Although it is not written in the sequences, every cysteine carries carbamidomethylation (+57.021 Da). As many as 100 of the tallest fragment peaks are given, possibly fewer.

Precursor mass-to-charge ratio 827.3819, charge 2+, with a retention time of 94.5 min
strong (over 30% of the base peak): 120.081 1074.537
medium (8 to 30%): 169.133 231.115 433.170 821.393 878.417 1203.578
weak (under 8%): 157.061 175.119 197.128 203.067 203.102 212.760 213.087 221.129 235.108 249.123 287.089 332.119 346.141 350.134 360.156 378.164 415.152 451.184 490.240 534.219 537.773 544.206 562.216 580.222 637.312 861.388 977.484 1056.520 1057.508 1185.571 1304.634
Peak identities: [(175.119, "y1+ +R"), (490.240, "y3+ +WE"), (637.312, "y4+ +F"), (821.393, "y6+ +PS"), (878.417, "y7+ +G"), (977.484, "y8+ +V"), (1074.537, "y9+ +P"), (537.773, "y9++"), (1203.578, "y10+ +E"), (1304.634, "y11+ +T"), (203.067, "b2+ +SD"), (350.134, "b3+ +F"), (451.184, "b4+ +T"), (580.222, "b5+ +E"), (861.388, "y7-NH3+"), (1056.520, "y9-H2O+"), (1057.508, "y9-NH3+"), (1185.571, "y10-H2O+"), (332.119, "b3-H2O+"), (433.170, "b4-H2O+"), (562.216, "b5-H2O+"), (169.133, "internal PV-CO"), (197.128, "internal PV"), (221.129, "internal FT-CO"), (231.115, "internal FT-H2O"), (235.108, "internal SF"), (249.123, "internal FT"), (360.156, "internal FTE-H2O"), (378.164, "internal FTE"), (120.081, "immonium F")]
Candidate peptides:
* SDFTEPVGPSFWER [99%]
Elemental formula: C76H104N18O24
Calculated monoisotopic mass: 1652.7471 Da
Precursor mass error: +1.3 ppm
Intensity explained: 93%
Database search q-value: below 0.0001
Observed mass: 1652.749 Da
Order taken from the database: S1-D2, P9-S10, W12-E13

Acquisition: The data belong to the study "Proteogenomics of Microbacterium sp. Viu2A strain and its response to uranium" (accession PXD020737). The analysed material came from Microbacterium sp. Sample conditions: strain: Viu2A. Enzymatic digestion was performed using trypsin. Run on Q Exactive HF.